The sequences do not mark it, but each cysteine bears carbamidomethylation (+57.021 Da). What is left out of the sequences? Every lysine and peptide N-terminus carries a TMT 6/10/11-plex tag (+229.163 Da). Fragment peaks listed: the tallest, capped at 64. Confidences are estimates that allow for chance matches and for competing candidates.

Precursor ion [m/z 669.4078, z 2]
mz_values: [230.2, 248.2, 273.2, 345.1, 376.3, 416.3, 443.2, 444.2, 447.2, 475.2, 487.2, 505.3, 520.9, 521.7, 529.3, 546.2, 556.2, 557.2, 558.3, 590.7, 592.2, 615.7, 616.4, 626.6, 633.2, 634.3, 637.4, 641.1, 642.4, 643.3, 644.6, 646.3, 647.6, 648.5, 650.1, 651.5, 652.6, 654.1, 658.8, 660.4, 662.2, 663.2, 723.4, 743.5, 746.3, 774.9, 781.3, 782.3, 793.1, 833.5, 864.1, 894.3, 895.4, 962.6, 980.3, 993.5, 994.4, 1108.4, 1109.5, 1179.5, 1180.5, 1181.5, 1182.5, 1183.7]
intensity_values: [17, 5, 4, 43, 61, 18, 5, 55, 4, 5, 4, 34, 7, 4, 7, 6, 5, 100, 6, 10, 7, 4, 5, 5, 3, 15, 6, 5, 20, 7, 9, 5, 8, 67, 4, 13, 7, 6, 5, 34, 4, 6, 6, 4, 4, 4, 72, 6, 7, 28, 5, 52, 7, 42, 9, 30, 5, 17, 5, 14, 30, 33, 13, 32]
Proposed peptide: TILEFEK
Est. probability: 0.95
Molecular formula: C57[13C]8H106N10[15N]2O17 | Mass error: +0.2 ppm | Bond coverage: 4 of 6 | Residues the ladder does not order: T1-I2, E4-F5
Annotation: 557.2 b3, 781.3 y4, 376.3 y1, 444.2 b2, 894.3 y5, 962.6 b6, 660.4 prec-H2O^2+, 505.3 y2, 833.5 b5, 416.3 a2, 634.3 y3-H2O, 895.4 y5 isotope, 529.3 a3, 782.3 y4 isotope, 558.3 b3 isotope, 487.2 y2-H2O

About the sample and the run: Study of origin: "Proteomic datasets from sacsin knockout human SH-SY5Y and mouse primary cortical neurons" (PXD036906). Sample: Mus musculus. The peptides come from proteins digested with trypsin. The experiment used CID for fragmentation. The fragment scans are low resolution (about ±0.5 m/z).